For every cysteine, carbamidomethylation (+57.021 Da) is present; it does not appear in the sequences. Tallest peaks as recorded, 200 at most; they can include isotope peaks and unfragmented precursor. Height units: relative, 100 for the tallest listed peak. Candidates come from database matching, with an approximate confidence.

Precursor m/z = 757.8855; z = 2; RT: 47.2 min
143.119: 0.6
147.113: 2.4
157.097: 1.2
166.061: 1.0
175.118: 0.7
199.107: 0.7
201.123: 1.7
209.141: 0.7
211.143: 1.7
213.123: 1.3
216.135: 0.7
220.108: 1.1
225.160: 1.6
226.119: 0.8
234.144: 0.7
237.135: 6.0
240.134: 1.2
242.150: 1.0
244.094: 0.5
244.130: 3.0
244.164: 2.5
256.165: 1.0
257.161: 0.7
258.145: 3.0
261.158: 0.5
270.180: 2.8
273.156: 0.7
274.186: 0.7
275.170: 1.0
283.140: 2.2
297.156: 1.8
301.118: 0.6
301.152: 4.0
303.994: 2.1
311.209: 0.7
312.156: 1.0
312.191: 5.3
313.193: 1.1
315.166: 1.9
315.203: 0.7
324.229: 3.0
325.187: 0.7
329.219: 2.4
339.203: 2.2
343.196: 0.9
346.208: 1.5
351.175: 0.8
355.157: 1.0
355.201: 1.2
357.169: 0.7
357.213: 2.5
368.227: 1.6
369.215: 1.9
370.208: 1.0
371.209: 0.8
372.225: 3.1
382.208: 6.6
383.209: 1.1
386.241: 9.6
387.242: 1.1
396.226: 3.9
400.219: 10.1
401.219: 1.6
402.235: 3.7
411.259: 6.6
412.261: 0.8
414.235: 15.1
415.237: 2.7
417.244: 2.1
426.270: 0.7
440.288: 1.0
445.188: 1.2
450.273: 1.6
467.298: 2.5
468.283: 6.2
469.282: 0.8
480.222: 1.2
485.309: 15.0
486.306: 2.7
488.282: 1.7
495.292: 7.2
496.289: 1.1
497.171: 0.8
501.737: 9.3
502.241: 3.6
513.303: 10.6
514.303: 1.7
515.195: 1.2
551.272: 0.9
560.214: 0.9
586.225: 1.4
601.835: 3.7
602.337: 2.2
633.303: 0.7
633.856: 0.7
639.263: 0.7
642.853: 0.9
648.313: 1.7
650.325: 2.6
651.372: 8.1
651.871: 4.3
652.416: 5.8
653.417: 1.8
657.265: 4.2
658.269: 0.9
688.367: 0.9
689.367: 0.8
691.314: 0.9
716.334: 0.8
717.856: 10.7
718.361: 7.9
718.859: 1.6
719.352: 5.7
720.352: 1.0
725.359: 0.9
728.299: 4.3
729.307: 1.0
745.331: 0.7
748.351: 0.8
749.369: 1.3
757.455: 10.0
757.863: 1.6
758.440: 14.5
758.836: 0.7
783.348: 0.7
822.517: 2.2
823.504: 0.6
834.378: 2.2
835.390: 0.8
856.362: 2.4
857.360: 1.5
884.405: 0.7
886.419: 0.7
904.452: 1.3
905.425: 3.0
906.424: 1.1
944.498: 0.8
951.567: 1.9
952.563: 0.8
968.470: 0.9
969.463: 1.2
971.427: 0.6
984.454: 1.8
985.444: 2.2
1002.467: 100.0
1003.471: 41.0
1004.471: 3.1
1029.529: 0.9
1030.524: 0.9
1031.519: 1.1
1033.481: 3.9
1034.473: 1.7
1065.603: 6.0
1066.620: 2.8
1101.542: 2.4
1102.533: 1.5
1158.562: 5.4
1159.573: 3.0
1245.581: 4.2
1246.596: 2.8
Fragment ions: y1 147.11, b2 157.10, int(LS) 201.12, int(SGV-H2O) 226.12, int(SGV) 244.13, y2-H2O 257.16, y2-NH3 258.15, b3 270.18, y2 275.17, int(GLSG) 315.17, int(GVPA) 325.19, a4 329.22, b4-H2O 339.20, y3 346.21, b4 357.21, a5 386.24, a5 13C 387.24, b5-H2O 396.23, y4-NH3 400.22, y4-NH3 13C 401.22, b5 414.24, b5 13C 415.24, y4 417.24, a6 485.31, y5 488.28, b6-H2O 495.29, y10++ 501.74, y10++ 13C 502.24, b6 513.30, b6 13C 514.30, int(PADAC) 515.20, y11++ 551.27, int(PADACA) 586.23, y6 648.31, y7 719.35, y7 13C 720.35, parent-NH3++ 749.37, y8 834.38, y10-H2O 984.45, y10-NH3 985.44, y10 1002.47, y10 13C 1003.47, y10 13C2 1004.47, y11 1101.54, y12 1158.56, y12 13C 1159.57, y13 1245.58
Proposed peptides:
1. VGLSGVPADACAAAQK (confident, 99%)
Modifications: only the fixed ones; Chemical formula: C63H107N19O22S; Theoretical neutral mass: 1513.7559 Da; Cleavages seen: 13 of 15; Source protein: N-acylneuraminate cytidylyltransferase (CMAS, Q3SZM5); Taxon: Bos taurus; Measured neutral mass: 1513.756 Da; Order taken from the database: V1-G2, P7-A8

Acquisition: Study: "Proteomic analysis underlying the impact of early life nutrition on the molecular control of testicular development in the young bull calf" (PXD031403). The sample analysed here came from Bos taurus. Conditions of this sample: material: testes parenchyma. Cleaved with trypsin. MS instrument: Q Exactive | fragmentation: HCD.